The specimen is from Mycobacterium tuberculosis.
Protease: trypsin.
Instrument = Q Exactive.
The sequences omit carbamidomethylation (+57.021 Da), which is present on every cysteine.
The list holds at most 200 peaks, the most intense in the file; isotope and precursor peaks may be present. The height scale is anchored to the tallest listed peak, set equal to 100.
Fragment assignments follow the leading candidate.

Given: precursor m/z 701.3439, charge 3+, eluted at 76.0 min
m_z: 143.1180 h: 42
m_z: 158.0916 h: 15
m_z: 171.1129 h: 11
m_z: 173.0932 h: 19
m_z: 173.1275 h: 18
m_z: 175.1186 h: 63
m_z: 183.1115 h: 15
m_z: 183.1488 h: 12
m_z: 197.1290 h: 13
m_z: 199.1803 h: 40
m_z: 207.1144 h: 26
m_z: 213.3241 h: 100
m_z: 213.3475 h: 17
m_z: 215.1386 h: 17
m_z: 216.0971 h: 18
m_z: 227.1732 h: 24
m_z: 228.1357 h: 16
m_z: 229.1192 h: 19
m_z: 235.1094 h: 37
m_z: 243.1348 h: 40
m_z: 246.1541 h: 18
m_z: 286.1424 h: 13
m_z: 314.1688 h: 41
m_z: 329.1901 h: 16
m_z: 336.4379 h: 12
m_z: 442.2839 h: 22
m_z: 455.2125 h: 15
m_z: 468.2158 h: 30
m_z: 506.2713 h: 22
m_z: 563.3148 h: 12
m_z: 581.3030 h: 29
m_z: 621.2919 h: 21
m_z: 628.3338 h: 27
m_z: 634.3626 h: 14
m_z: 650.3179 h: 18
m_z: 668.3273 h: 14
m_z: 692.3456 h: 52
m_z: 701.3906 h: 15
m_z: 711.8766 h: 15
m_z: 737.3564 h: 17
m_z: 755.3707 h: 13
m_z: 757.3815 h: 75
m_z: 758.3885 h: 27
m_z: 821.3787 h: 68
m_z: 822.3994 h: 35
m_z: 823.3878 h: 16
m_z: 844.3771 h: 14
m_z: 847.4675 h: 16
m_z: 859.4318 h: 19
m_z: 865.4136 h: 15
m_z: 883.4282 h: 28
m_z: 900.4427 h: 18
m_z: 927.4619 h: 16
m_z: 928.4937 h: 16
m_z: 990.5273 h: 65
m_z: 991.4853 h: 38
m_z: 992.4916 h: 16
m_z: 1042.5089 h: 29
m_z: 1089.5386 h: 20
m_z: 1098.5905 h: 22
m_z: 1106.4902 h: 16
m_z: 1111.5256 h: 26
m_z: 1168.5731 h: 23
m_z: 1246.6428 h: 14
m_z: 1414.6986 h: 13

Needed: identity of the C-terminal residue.
Arginine (R).

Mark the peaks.
175.1186 y1 +R; 246.1541 y2 +A; 506.2713 y4 +LM(+15.99); 621.2919 y5 +D; 692.3456 y6 +A; 821.3787 y7 +E; 991.4853 y9 +GI; 1106.4902 y10 +D; 173.0932 b2 +TA; 468.2158 b5 +HSA; 581.3030 b6 +I; 668.3273 b7 +S; 755.3707 b8 +S; 883.4282 b9 +Q; 1111.5256 b11 +LD; 1168.5731 b12 +G; 158.0916 y1-NH3; 329.1901 y3-CH4SO; 757.3815 y7-CH4SO; 1042.5089 y10-CH4SO; 650.3179 b7-H2O; 737.3564 b8-H2O; 865.4136 b9-H2O; 314.1688 IEA internal; 758.3885 y7-CH4SO iso1; 992.4916 y9 iso1

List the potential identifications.
* TAHSAISSQLDGIEADLM(+15.99)AR - high

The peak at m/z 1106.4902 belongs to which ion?
The m/z 1106.4902 peak is y10, meaning the last 10 residues (DGIEADLMAR), charge 1+.